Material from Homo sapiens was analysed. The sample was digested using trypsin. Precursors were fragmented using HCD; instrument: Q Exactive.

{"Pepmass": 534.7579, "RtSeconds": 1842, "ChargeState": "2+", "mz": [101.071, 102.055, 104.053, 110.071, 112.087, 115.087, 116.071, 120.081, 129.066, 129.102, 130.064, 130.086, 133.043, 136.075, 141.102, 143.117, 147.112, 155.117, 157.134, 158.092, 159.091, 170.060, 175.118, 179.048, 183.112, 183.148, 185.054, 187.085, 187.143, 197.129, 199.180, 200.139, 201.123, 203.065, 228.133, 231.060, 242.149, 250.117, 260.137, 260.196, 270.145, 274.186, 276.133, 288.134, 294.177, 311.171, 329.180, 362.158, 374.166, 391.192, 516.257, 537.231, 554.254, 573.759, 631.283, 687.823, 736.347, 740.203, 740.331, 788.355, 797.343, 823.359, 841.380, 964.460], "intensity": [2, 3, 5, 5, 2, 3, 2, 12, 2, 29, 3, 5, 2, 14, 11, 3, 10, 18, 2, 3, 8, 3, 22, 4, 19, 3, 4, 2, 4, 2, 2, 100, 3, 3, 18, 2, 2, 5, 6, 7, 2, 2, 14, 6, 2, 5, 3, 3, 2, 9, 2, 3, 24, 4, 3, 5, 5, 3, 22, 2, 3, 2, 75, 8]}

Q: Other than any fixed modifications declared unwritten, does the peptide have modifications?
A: No modification to report.

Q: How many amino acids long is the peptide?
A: The peptide is 8 residues long.

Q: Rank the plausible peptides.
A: {"NITWYSER": 0.99}

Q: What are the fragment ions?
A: y1 175.12, y3 391.19, y4 554.25, y5 740.33, y6 841.38, b2 228.13, b3 329.18, y1-NH3 158.09, y3-NH3 374.17, y4-NH3 537.23, y5-NH3++ 362.16, b3-H2O 311.17, a2 200.14, int. TW-CO 260.14, int. TW 288.13, imm. E 102.06, imm. R-NH3 112.09, imm. Y 136.08, imm. W 159.09